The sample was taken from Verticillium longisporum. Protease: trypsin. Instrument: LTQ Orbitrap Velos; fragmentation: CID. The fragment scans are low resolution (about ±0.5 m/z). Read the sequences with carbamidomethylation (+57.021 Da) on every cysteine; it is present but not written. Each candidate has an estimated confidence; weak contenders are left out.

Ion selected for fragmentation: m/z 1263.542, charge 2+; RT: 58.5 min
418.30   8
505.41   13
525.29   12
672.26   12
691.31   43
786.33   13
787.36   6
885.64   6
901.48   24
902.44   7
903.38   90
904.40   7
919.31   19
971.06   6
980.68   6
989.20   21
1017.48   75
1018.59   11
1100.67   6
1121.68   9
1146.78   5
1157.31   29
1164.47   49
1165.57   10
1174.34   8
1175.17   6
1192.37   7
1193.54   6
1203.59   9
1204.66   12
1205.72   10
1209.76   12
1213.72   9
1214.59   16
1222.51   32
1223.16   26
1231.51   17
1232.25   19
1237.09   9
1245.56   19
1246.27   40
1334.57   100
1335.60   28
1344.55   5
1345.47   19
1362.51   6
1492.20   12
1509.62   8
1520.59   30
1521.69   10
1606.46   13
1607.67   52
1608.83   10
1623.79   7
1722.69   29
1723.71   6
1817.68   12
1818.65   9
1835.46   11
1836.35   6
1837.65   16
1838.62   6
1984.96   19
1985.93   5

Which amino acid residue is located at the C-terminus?
Arginine (R)

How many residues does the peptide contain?
Residues: 21.

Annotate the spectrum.
418.30 y(3) +GWR
505.41 y(4) +S
691.31 y(5) +W
903.38 y(7) +PD
1017.48 y(8) +N
1164.47 y(9) +M[Oxidation]
1334.57 y(11) +GL
1520.59 y(12) +W
1607.67 y(13) +S
1722.69 y(14) +D
1837.65 y(15) +D
1984.96 y(16) +F
1121.68 y(18)++ +QE
919.31 b(8)
1192.37 b(10) +SW
1362.51 b(12) +GL
1509.62 b(13) +M[Oxidation]
1623.79 b(14) +N
525.29 b(5)-NH3
672.26 b(6)-NH3
786.33 b(7)-H2O
901.48 b(8)-H2O
1231.51 b(11)-H2O
1344.55 b(12)-H2O
1345.47 b(12)-NH3
1817.68 b(16)-H2O
904.40 y(7) iso1
1018.59 y(8) iso1
1165.57 y(9) iso1
1193.54 b(10) iso1
1335.60 y(11) iso1
1521.69 y(12) iso1
1608.83 y(13) iso1
1723.71 y(14) iso1
1818.65 b(16)-H2O iso1
1838.62 y(15) iso1
1985.93 y(16) iso1

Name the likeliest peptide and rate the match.
- QGVQEFDDSWGLM[Oxidation]NPDWSGWR (prob. 99%)

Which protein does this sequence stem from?
Glycoside hydrolase family 5 domain-containing protein (BN1723_012490, A0A0G4LIH6), residues 336 to 356; number of other genes with the same peptide: 5.

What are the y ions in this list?
y3, y4, y5, y7, y8, y9, y11, y12, y13, y14, y15, y16 and y18.

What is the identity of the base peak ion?
m/z 1334.57 corresponds to y(11), i.e. the last 11 residues (GLMNPDWSGWR), charge 1+.